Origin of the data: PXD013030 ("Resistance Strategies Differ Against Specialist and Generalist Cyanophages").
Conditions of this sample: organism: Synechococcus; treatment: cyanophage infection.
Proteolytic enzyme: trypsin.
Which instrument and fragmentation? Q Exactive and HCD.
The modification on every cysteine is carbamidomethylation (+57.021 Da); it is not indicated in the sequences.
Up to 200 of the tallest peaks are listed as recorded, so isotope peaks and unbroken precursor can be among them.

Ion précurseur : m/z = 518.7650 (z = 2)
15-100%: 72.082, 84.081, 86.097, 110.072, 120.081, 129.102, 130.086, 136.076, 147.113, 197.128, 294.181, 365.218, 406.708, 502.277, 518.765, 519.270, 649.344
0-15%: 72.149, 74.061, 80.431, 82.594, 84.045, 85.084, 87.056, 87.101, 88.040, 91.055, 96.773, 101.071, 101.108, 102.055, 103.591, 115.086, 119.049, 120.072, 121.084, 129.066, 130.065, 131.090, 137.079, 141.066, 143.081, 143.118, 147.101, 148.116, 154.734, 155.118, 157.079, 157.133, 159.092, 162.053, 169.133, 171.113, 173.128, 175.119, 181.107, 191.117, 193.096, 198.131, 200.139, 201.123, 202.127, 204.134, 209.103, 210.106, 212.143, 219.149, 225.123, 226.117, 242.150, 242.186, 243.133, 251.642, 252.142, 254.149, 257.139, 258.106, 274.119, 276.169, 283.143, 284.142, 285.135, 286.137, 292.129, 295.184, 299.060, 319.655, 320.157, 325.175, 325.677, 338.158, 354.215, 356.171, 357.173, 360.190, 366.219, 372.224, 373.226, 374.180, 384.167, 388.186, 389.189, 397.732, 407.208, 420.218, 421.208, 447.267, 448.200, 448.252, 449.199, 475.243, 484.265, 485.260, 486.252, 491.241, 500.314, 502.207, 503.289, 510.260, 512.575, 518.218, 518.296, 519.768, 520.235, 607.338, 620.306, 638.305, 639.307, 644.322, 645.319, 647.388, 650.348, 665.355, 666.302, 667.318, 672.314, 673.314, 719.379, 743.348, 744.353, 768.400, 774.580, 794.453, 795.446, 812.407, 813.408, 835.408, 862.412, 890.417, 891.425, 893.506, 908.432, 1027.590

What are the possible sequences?
[Gln->pyro-Glu]-QIYFHAFK, 0.99

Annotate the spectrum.
a1+ 84.05; Imm-K-NH3 84.08; Imm-K-NH3 M+1 85.08; Imm-L/I 86.10; Imm-L/I M+1 87.10; Imm-Q 101.07; Imm-K 101.11; Imm-H 110.07; Imm-F 120.08; Imm-F M+1 121.08; y1-H2O+ 129.10; y1-NH3+ 130.09; y1-NH3+ M+1 131.09; Imm-Y 136.08; Imm-Y M+1 137.08; y1+ 147.11; y1+ M+1 148.12; internal-HA-CO 181.11; a2+ 197.13; a2+ M+1 198.13; internal-HA 209.10; internal-HA M+1 210.11; b2+ 225.12; y4++ 251.64; y4++ M+1 252.14; internal-FH-CO 257.14; y2-H2O+ 276.17; internal-FH 285.14; internal-FH M+1 286.14; y2+ 294.18; y2+ M+1 295.18; y5++ 325.18; y5++ M+1 325.68; internal-FHA 356.17; internal-FHA M+1 357.17; a3+ 360.19; y3+ 365.22; y3+ M+1 366.22; b3+ 388.19; b3+ M+1 389.19; y6++ 406.71; y6++ M+1 407.21; internal-YFH 448.20; y4-H2O+ 484.27; y4+ 502.28; parent++ 518.77; parent++ M+1 519.27; parent++ M+2 519.77; a5+ 644.32; y5+ 649.34; y5+ M+1 650.35; b5+ 672.31; b5+ M+1 673.31; b6+ 743.35; b6+ M+1 744.35; y6+ 812.41; y6+ M+1 813.41; b7+ 890.42; b7+ M+1 891.43

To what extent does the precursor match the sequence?
That is an error of -2.3 ppm, since the calculated m/z is 518.7662.

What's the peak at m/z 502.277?
The peak at m/z 502.277 is assigned to y4+, which represents the last 4 residues (HAFK), charge 1+.

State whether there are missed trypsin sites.
Count: 0.